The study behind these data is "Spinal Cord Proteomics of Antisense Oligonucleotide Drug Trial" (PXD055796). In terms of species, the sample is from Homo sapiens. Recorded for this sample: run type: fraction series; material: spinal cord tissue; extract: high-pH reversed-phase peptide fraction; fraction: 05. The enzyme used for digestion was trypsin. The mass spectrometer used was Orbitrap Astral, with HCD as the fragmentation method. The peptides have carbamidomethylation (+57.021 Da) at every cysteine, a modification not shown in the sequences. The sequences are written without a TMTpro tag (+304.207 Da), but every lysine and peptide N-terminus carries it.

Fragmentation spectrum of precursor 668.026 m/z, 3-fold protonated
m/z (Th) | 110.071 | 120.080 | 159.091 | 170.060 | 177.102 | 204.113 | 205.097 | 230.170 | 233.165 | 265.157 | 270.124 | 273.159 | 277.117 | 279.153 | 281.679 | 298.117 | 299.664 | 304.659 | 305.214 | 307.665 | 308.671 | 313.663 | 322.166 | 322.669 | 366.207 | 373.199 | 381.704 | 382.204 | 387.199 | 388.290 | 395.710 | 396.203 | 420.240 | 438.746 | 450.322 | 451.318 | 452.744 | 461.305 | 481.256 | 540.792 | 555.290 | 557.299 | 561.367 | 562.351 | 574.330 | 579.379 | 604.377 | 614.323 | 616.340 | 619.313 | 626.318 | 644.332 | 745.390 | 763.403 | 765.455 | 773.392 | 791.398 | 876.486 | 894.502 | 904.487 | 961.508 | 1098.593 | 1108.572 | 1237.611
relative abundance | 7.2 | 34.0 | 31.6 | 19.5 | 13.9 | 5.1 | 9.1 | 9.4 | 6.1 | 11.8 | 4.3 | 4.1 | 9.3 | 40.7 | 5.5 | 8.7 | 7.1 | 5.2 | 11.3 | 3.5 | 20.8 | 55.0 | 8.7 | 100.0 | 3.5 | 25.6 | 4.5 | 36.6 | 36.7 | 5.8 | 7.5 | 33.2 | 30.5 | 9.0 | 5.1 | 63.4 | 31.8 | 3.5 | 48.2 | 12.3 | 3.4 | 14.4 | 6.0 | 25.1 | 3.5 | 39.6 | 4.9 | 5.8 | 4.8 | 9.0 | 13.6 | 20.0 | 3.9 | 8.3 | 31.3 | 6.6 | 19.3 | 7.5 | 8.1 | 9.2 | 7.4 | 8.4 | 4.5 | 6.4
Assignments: [(451.318, "y1 +K"), (579.379, "y2 +Q"), (765.455, "y3 +W"), (894.502, "y4 +E"), (1098.593, "y6 +GF"), (420.240, "b1 +D"), (557.299, "b2 +H"), (279.153, "b2(2+)"), (644.332, "b3 +S"), (322.669, "b3(2+)"), (791.398, "b4 +F"), (396.203, "b4(2+)"), (904.487, "b5 +L"), (452.744, "b5(2+)"), (961.508, "b6 +G"), (481.256, "b6(2+)"), (1108.572, "b7 +F"), (1237.611, "b8 +E"), (619.313, "b8(2+)"), (561.367, "y2-18"), (562.351, "y2-17"), (281.679, "y2-17(2+)"), (876.486, "y4-18"), (438.746, "y4-18(2+)"), (540.792, "y6-18(2+)"), (626.318, "b3-18"), (313.663, "b3-18(2+)"), (773.392, "b4-18"), (387.199, "b4-18(2+)"), (616.340, "a3"), (763.403, "a4"), (177.102, "internal GF-28"), (205.097, "internal GF"), (277.117, "internal FE"), (110.071, "Imm-H"), (120.080, "Imm-F"), (159.091, "Imm-W"), (305.214, "intact tag")]
Ranked matches:
* DHSFLGFEWQK | high, 99%
Monoisotopic mass: 2001.0605 Da; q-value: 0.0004; Taxon: Homo sapiens; Stretches of unproven order: none